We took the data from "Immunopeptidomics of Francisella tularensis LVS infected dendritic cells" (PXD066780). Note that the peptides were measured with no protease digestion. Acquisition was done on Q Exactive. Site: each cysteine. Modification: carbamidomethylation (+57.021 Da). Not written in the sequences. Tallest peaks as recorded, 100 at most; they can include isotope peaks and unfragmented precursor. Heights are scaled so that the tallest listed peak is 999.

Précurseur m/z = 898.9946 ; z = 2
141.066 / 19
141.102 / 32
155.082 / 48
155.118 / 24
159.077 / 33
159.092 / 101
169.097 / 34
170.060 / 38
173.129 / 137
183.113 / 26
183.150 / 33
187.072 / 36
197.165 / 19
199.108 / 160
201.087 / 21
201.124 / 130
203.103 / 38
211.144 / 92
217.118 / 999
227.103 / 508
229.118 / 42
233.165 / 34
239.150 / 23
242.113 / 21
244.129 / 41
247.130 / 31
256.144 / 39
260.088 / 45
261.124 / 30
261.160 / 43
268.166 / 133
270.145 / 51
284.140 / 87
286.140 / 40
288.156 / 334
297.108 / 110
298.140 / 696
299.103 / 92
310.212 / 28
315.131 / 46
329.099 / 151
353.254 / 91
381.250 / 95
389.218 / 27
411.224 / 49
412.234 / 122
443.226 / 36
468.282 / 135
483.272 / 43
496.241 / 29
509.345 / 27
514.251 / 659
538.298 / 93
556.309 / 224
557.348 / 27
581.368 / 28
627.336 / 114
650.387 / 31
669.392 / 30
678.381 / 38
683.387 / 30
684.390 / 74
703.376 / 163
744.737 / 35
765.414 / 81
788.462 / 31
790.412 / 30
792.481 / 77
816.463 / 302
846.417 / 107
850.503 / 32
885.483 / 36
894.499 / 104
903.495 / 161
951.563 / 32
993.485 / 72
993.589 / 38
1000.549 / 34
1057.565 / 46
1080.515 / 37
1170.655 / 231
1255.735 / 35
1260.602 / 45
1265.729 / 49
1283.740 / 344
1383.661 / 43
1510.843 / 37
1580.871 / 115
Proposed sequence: GEQKLFISPGLLPEAPT, almost certain, 99%
Mods: none
Calculated mass: 1795.9720 Da
Intensity explained: 73%
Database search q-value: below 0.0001
Source protein: Protein GPR108 (Gpr108, Q91WD0)
Species: Mus musculus
Precursor neutral mass: 1795.975 Da
Residues the ladder does not order: G1-E2, P13-E14, P16-T17
Marked peaks:
int AP-CO 141.102
int PG 155.082
a2 159.077
int AP 169.097
int IS-CO 173.129
int IS-H2O 183.113
int LP-CO 183.150
b2 187.072
y2-H2O 199.108
int EA 201.087
int IS 201.124
int LP 211.144
y2 217.118
int PE 227.103
int LF-CO 233.165
int SPG 242.113
int LF 261.160
int PGL 268.166
y3-H2O 270.145
y3 288.156
int PEA 298.140
b3 315.131
int PGLL 381.250
int LPEA 411.224
b4 443.226
y5-H2O 496.241
y5 514.251
b5-H2O 538.298
b5 556.309
y6 627.336
b6 703.376
b7 816.463
b8-H2O 885.483
y9 894.499
b8 903.495
b9 1000.549
b10 1057.565
b11 1170.655
b12-H2O 1265.729
b12 1283.740
b15 1580.871